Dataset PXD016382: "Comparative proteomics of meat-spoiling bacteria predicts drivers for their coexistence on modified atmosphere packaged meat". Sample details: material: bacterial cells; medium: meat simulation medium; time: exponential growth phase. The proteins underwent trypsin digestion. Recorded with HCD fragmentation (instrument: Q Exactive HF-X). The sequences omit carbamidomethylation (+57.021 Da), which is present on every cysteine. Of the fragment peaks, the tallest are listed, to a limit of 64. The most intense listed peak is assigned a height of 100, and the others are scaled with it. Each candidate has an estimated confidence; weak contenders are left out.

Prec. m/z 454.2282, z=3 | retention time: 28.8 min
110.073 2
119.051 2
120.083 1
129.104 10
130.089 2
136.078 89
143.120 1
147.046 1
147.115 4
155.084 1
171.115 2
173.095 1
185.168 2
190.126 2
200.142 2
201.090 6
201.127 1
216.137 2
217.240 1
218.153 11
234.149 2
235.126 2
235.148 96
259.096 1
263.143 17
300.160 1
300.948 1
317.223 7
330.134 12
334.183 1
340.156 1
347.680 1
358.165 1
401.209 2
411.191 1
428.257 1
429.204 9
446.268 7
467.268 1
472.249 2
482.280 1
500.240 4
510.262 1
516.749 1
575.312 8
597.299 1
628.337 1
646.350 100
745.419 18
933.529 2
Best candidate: NTLHGGSPSFESK [strong, 90%]
Modified residues: none; Monoisotopic mass: 1359.6419 Da; Precursor mass error: +15.3 ppm; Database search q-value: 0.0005; Observed mass: 1359.663 Da; Order not fixed by the main ion series: N1-L3, H4-S7, F10-E11
Peak labels: 110.073 [imm(H)] | 120.083 [imm(F)] | 129.104 [y1-H2O] | 130.089 [y1-NH3] | 147.115 [y1] | 173.095 [y3-H2O++] | 216.137 [y2-H2O] | 234.149 [y2] | 347.680 [y6++] | 411.191 [y8-NH3++] | 510.262 [y4] | 516.749 [y10++] | 597.299 [y5]
Probable co-eluting peptide: YVAEEVAK, charge 2, m/z 454.75; its peaks: 218.153 [y2] | 263.143 [b2] | 317.223 [y3] | 334.183 [b3] | 446.268 [y4] | 575.312 [y5] | 646.350 [y6] | 745.419 [y7]